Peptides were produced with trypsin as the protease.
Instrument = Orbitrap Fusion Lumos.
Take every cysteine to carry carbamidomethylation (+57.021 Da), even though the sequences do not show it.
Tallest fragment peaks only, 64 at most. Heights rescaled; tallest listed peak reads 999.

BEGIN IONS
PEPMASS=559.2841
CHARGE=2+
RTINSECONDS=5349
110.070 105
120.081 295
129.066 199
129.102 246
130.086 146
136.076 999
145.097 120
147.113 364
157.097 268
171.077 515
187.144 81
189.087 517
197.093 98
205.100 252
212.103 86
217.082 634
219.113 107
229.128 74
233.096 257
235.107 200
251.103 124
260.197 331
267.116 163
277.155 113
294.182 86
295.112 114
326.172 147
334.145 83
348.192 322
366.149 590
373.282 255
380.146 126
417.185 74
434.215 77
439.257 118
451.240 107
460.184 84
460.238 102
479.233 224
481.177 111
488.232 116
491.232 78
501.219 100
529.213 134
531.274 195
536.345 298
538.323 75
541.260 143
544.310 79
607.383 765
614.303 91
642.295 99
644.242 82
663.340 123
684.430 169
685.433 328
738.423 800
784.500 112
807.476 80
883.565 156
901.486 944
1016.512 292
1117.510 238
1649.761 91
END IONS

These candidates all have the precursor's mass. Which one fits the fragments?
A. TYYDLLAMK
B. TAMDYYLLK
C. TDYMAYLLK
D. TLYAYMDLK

Chosen: C (TDYMAYLLK). b and y ions that find a matching peak: 2 for A, 5 for B, 10 for C and 3 for D.

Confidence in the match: 99%
Interpreted peaks:
- y1-18, 129.102
- y1-17, 130.086
- Imm-Y, 136.076
- y1, 147.113
- a2, 189.087
- b2, 217.082
- int(AY), 235.107
- y2, 260.197
- int(YM-28), 267.116
- int(YL), 277.155
- int(YM), 295.112
- int(AYL), 348.192
- int(YMA), 366.149
- y3, 373.282
- b3, 380.146
- int(MAYL), 479.233
- int(DYMA), 481.177
- int(YMAY), 529.213
- y4, 536.345
- y5, 607.383
- y6, 738.423
- y7, 901.486
- y8, 1016.512